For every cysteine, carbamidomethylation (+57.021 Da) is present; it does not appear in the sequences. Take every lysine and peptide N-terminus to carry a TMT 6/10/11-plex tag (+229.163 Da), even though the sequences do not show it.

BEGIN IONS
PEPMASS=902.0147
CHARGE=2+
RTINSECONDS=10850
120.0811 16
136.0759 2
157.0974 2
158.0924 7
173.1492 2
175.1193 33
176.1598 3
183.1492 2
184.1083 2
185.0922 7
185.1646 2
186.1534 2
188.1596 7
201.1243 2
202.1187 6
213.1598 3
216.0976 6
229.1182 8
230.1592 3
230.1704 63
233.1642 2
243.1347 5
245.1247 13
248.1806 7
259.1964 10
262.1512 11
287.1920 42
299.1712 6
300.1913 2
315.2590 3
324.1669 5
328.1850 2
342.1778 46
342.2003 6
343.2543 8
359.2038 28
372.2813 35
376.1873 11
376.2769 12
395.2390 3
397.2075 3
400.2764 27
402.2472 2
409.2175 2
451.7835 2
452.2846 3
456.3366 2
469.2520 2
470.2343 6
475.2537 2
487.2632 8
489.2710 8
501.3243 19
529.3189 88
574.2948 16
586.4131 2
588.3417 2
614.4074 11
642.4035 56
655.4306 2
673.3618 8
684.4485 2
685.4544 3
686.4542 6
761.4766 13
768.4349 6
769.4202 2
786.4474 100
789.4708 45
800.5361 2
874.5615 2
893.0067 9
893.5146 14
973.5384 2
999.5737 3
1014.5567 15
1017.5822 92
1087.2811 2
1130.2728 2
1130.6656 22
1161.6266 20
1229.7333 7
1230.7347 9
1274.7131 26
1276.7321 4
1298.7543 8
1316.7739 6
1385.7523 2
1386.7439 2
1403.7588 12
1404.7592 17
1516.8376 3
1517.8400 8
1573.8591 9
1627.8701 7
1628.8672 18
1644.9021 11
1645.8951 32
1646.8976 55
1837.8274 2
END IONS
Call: GLELFLDLVSQPSR [very strong, 99%]
PTMs: only the fixed ones
Backbone bonds with an ion: 12 of 13
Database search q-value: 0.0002
Measured neutral mass: 1802.015 Da
Matched peaks:
175.12 → y1 +R
262.15 → y2 +S
359.20 → y3 +P
487.26 → y4 +Q
574.29 → y5 +S
673.36 → y6 +V
786.45 → y7 +L
1014.56 → y9 +LD
1161.63 → y10 +F
1274.71 → y11 +L
1403.76 → y12 +E
1516.84 → y13 +L
287.19 → b1 +G
400.28 → b2 +L
529.32 → b3 +E
642.40 → b4 +L
789.47 → b5 +F
1017.58 → b7 +LD
1130.67 → b8 +L
1229.73 → b9 +V
1316.77 → b10 +S
158.09 → y1-NH3
245.12 → y2-NH3
342.18 → y3-NH3
469.25 → y4-H2O
470.23 → y4-NH3
768.43 → y7-H2O
769.42 → y7-NH3
1385.75 → y12-H2O
999.57 → b7-H2O
1298.75 → b10-H2O
259.20 → a1
372.28 → a2
501.32 → a3
614.41 → a4
761.48 → a5
893.01 → parent-H2O²⁺
157.10 → int. PS-CO
185.09 → int. PS
185.16 → int. LV-CO
201.12 → int. LD-CO
213.16 → int. LV
216.10 → int. SQ
229.12 → int. LD
243.13 → int. LE
300.19 → int. LVS
328.19 → int. DLV
342.20 → int. LDL
376.19 → int. FLD
489.27 → int. LFLD
120.08 → immonium F
230.17 → cleaved tag
893.51 → parent-H2O²⁺ 13C
1230.73 → b9 13C
1386.74 → y12-H2O 13C
1404.76 → y12 13C

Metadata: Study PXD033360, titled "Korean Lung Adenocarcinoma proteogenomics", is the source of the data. The sample analysed here came from Homo sapiens. Sample details: material: lung tissue; clinical group: never-smoker lung adenocarcinoma without EGFR or ALK alteration; extract: tryptic peptides, high-pH reversed-phase fraction, global proteome; fraction: 24. The enzyme used for digestion was trypsin. MS instrument: Q Exactive | fragmentation: HCD.